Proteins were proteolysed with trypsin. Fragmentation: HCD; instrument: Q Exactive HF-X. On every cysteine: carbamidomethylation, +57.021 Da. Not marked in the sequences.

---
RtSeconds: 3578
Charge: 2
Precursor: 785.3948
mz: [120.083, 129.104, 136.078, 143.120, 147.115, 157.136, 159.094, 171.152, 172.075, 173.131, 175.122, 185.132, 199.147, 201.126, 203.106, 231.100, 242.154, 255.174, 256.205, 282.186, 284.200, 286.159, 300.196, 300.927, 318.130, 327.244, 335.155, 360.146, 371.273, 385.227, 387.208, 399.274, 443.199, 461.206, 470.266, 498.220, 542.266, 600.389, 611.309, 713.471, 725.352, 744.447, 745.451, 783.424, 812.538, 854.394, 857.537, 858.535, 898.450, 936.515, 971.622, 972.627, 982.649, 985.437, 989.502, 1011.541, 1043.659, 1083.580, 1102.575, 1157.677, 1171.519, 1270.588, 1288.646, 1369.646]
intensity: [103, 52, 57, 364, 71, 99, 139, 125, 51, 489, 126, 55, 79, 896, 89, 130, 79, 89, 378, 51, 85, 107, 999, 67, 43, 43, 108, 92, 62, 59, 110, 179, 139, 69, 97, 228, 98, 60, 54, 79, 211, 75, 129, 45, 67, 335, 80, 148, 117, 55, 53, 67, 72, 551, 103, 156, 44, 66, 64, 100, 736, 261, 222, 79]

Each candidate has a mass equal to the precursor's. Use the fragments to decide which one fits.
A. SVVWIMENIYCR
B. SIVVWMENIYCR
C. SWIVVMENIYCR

Option B: SIVVWMENIYCR. How many b and y ions does each candidate match? 7 for A, 11 for B and 8 for C.

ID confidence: very high
Annotation: 136.078 [immonium Y], 159.094 [immonium W], 171.152 [internal VV-CO], 173.131 [a(2)], 175.122 [y(1)], 199.147 [internal VV], 201.126 [b(2)], 282.186 [b(3)-H2O], 286.159 [internal VW], 300.196 [b(3)], 318.130 [y(2)-NH3], 335.155 [y(2)], 385.227 [internal VVW], 498.220 [y(3)], 611.309 [y(4)], 725.352 [y(5)], 854.394 [y(6)], 985.437 [y(7)], 1171.519 [y(8)], 1270.588 [y(9)]